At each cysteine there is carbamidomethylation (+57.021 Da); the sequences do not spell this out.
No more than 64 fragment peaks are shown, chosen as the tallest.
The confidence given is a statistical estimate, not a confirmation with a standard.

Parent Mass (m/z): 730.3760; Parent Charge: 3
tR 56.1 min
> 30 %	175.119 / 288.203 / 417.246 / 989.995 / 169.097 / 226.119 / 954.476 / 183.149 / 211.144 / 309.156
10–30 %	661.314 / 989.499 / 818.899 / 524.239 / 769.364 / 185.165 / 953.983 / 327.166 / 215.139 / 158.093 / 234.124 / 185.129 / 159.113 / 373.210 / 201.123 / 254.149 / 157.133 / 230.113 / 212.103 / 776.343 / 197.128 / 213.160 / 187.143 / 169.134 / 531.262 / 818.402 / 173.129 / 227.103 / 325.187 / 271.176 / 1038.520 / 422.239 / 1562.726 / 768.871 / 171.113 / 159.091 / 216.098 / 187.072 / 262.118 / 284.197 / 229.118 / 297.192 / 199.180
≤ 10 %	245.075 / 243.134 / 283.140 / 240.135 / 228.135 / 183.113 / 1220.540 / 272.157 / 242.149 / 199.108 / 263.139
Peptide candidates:
1) LPAGTIVYLVN(+0.98)RDDEDELR [95%]
Modified residues: deamidation on N11
Formula: C95H153N25O34
Theoretical neutral mass: 2188.1012 Da
Precursor error: +2.3 ppm
Share of listed intensity explained: 62%
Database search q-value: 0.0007
What each peak is:
- 175.119: y1
- 288.203: y2
- 417.246: y3
- 989.995: y17++
- 169.097: internal PA
- 226.119: internal PAG
- 954.476: y16++
- 183.149: a2
- 211.144: b2
- 661.314: y5
- 818.899: y13++
- 524.239: y8++
- 769.364: y12++
- 185.165: internal IV-CO
- 327.166: internal PAGT
- 215.139: internal TI
- 158.093: y1-NH3
- 230.113: internal AGT
- 212.103: internal AGT-H2O
- 776.343: y6
- 197.128: internal TI-H2O
- 213.160: internal IV
- 187.143: internal TI-CO
- 271.176: y2-NH3
- 1038.520: y18++
- 422.239: b5-H2O
- 243.134: internal EL
- 263.139: internal VY

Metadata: Proteins were cut into peptides with trypsin. Dissociation method: HCD.